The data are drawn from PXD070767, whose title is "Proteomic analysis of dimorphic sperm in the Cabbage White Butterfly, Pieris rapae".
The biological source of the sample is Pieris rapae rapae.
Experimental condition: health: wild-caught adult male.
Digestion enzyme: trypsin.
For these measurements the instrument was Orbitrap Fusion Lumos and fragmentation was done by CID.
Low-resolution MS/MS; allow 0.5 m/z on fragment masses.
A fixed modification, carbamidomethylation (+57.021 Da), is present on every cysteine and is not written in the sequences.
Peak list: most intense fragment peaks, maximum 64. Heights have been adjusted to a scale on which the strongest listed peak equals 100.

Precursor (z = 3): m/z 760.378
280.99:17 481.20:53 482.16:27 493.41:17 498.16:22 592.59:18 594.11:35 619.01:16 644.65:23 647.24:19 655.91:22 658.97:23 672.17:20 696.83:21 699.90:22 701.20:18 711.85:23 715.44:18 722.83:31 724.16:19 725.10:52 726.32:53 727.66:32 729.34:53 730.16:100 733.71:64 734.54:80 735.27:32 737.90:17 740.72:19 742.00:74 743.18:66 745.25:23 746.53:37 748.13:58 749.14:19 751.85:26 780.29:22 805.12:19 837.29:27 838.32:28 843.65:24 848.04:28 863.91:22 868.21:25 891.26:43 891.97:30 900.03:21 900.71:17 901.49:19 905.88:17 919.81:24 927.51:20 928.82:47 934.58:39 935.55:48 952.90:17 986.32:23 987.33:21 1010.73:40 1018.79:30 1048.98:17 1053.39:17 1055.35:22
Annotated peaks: {"y4": 481.20, "b5": 498.16, "y5": 594.11, "b7": 672.17, "y13 2+": 726.32, "y6": 780.29, "y7": 837.29, "b17 2+": 843.65, "y16 2+": 848.04, "y17 2+ or b18-H2O 2+": 891.26, "b18 2+": 900.03, "b10": 927.51, "b19 2+": 928.82, "y20 2+": 1018.79, "b11": 1055.35}
Leading candidate: NQLAASSVGVQGSGWGWLGYNK - very high
Modified residues: none; Calculated mass: 2278.1131 Da; Intensity explained: 24%; Cleavages seen: 12 of 21; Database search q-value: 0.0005; Order not shown by the fragments: N1-Q2, L3-A5, V8-G9, G12-W15, Y20-K22